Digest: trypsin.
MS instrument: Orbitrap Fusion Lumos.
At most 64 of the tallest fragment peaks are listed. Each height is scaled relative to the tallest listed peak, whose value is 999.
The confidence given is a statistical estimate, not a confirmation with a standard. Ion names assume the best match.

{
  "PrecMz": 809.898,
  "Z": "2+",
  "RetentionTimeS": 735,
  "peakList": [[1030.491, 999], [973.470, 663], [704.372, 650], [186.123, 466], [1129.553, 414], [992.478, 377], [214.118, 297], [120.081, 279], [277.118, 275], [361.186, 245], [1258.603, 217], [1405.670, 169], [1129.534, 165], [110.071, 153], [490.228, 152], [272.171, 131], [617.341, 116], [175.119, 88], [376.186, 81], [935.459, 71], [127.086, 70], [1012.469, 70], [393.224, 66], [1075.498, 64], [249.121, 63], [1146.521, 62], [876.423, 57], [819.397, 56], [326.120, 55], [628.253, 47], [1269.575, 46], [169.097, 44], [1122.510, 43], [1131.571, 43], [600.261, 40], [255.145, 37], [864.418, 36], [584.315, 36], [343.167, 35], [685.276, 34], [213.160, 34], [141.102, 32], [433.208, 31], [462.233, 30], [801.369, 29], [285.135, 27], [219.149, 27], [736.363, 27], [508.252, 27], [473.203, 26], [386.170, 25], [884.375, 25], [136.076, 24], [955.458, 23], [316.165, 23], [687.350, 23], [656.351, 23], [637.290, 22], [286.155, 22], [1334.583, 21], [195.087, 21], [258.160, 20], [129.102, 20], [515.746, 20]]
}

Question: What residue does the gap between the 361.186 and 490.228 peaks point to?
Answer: The residue mass of glutamate (E) is 129.043, which matches the gap of 129.042.

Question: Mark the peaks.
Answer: 1030.491 y10, 973.470 y9, 704.372 y6, 186.123 a2, 1129.553 y11, 214.118 b2, 120.081 imm(F), 277.118 FE internal, 361.186 b3, 1258.603 y12, 1405.670 y13, 490.228 b4, 272.171 y2, 617.341 y5, 175.119 y1, 376.186 VFE internal, 249.121 TF internal, 876.423 y8, 819.397 y7, 255.145 y2-NH3, 433.208 FEVG internal, 462.233 a4, 473.203 b4-NH3, 955.458 y9-H2O, 687.350 y6-NH3, 515.746 y10++

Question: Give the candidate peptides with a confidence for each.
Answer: NVFEVGPGDSPTFPR
Est. probability: 99%

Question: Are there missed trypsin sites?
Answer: None.

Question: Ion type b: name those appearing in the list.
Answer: b2, b3 and b4.

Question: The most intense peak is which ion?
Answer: The signal at m/z 1030.491 is annotated y10: the last 10 residues (GPGDSPTFPR), charge 1+.

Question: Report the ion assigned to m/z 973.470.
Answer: The peak at m/z 973.470 belongs to y9, i.e. the last 9 residues (PGDSPTFPR), charge 1+.